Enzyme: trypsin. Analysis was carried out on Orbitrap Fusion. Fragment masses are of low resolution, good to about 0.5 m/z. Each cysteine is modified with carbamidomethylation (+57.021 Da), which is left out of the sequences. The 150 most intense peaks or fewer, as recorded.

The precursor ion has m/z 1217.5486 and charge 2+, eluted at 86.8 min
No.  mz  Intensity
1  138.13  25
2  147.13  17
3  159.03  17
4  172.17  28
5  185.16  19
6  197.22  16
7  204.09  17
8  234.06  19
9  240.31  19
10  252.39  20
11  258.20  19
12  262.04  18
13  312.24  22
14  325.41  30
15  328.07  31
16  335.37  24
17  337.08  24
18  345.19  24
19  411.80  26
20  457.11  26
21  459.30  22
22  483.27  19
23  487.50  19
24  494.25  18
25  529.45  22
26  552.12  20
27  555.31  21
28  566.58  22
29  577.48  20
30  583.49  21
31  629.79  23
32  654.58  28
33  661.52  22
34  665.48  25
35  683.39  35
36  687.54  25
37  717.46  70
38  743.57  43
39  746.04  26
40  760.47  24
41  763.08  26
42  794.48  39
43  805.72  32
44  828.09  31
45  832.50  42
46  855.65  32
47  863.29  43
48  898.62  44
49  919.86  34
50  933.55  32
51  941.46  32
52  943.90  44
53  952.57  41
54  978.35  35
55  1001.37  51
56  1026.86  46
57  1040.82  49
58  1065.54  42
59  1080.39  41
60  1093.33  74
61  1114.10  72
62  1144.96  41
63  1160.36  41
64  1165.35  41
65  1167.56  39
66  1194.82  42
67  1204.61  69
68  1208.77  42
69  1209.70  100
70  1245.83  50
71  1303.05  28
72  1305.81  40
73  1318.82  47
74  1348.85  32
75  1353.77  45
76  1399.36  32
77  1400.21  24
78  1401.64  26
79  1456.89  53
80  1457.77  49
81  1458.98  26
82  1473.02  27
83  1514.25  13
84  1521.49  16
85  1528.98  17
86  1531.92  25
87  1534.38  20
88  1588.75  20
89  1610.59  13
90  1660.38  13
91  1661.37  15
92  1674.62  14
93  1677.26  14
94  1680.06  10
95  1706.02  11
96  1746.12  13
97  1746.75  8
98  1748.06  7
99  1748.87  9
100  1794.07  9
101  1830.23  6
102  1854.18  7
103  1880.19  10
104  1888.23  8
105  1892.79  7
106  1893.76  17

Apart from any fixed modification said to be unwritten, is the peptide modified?
No, none to report.

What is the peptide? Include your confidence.
1. NGVGLTFASMGMTSFTDGPAEESK: 0.99

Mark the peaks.
y(1) 147.13 | y(2) 234.06 | y(7) 717.46 | y(8) 832.50 | y(9) 933.55 | y(10) 1080.39 | y(11) 1167.56 | y(14) 1456.89 | y(15)^2 794.48 | y(16) 1674.62 | y(18) 1892.79 | b(2) 172.17 | b(4) 328.07 | b(8) 760.47 | b(10) 978.35 | y(3)-18 345.19 | b(8)-17 743.57 | b(19)-18 1854.18 | a(7) 661.52 | prec-18^2 1208.77 | y(14)+i 1457.77

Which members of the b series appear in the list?
b2, b4, b8 and b10.

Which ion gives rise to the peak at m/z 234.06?
At m/z 234.06 the ion is y(2), which denotes the last 2 residues (SK), charge 1+.

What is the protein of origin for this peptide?
(thale cress) hypothetical protein (AT9943_LOCUS13494, A0A7G2EWY9), residues 486 to 509; the same sequence is also encoded elsewhere (other genes: 7).